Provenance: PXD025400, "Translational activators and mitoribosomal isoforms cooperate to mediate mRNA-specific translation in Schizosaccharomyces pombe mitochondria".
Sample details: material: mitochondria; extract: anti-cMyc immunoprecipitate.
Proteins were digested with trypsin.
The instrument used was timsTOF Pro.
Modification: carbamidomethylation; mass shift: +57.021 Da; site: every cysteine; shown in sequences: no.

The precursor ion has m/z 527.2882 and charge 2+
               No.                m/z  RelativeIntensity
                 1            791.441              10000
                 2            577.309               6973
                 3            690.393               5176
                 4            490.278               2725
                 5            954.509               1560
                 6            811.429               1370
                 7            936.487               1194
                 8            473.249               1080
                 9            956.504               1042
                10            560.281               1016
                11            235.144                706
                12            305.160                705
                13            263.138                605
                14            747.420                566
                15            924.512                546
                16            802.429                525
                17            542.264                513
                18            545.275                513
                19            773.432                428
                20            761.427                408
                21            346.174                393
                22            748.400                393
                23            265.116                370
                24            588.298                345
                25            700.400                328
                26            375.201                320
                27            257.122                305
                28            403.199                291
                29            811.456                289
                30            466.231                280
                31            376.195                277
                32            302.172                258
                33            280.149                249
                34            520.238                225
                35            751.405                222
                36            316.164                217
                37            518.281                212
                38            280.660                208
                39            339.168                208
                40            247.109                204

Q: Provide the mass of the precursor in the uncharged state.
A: 1052.562 Da. Working: subtract the proton mass 1.00728 from the m/z, then multiply by 2.

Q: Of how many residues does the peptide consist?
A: It has 9 residues.

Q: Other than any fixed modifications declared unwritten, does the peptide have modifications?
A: No, none to report.

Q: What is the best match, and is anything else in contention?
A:
  VYTISPAFR | confident

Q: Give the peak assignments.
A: 235.144 is a2, 247.109 is internal-YT-H2O, 263.138 is b2, 265.116 is internal-YT, 280.149 is y5-H2O 2+, 302.172 is internal-TIS, 305.160 is y2-NH3, 316.164 is internal-PAF, 346.174 is b3-H2O, 376.195 is y3-NH3, 403.199 is internal-SPAF, 473.249 is y4-NH3, 490.278 is y4, 518.281 is parent-H2O 2+, 560.281 is y5-NH3, 577.309 is y5, 690.393 is y6, 773.432 is y7-H2O, 791.441 is y7, 936.487 is y8-H2O, 954.509 is y8

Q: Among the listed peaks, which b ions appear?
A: b2.

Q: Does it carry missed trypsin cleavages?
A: No missed cleavages.

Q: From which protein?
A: Asparagine--tRNA ligase, mitochondrial (slm5, Q9P6I0), residues 221 to 229.